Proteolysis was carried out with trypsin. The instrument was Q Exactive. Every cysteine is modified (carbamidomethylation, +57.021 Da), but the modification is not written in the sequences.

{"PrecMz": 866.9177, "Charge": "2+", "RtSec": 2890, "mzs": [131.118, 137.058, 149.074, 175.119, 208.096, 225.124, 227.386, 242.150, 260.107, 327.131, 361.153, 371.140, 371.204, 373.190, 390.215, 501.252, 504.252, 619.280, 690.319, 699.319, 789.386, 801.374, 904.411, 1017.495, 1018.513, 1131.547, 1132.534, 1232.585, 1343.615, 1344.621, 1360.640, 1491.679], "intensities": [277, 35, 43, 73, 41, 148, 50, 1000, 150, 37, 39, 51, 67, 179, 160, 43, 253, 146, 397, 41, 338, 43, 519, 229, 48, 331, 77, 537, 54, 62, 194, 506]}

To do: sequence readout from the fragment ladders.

The neutral mass of the precursor (m/z 866.9177, 2+) is 1731.821 Da.

The y series goes from the C-terminus, and its starting value is water plus a proton (19.018):
y1 175.119: +156.101 = R
y ion 504.252: +329.133 = an unresolved gap
y ion 619.280: +115.028 = D
y ion 690.319: +71.039 = A
y ion 789.386: +99.067 = V
y ion 904.411: +115.025 = D
y ion 1017.495: +113.084 = L/I
y ion 1131.547: +114.052 = N
y ion 1232.585: +101.038 = T
y ion 1360.640: +128.055 = Q
y ion 1491.679: +131.039 = M
Taking the last y ion from MH+ leaves 241.15 = maybe L/I + Q; order not shown

b fragments, read from the N-terminus, starting with one proton (1.007):
b2 242.150: +241.143 = maybe L/I + Q; order not shown
b3 373.190: +131.040 = M
b4 501.252: +128.062 = Q
b ion 1343.615: +842.363 = an unresolved gap

The complement of y 504.252 lies 114.03 from b 1343.615: N
The complement of y 175.119 lies 215.10 from b 1343.615: maybe N + T, or Q + S; order not shown

From these steps alone: (241.143 Da)MQTNLDVADN(215.10 Da)R. L is written for L/I.

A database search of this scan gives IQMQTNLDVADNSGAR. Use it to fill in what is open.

IQ weighs 241.143, for the gap of 241.143.
SGA weighs 215.091, for the gap of 215.10.
Peptide mass: 1731.821 Da (calculated).

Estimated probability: 99%
Identified fragments:
- 175.119: y_1+
- 225.124: b_2-NH3+
- 242.150: b_2+
- 260.107: int(QM)
- 361.153: int(MQT)
- 373.190: b_3+
- 501.252: b_4+
- 504.252: y_5+
- 619.280: y_6+
- 690.319: y_7+
- 699.319: b_6-NH3+
- 789.386: y_8+
- 801.374: y_15-H2O++
- 904.411: y_9+
- 1017.495: y_10+
- 1131.547: y_11+
- 1232.585: y_12+
- 1343.615: b_12+
- 1344.621: b_12+ M+1
- 1360.640: y_13+
- 1491.679: y_14+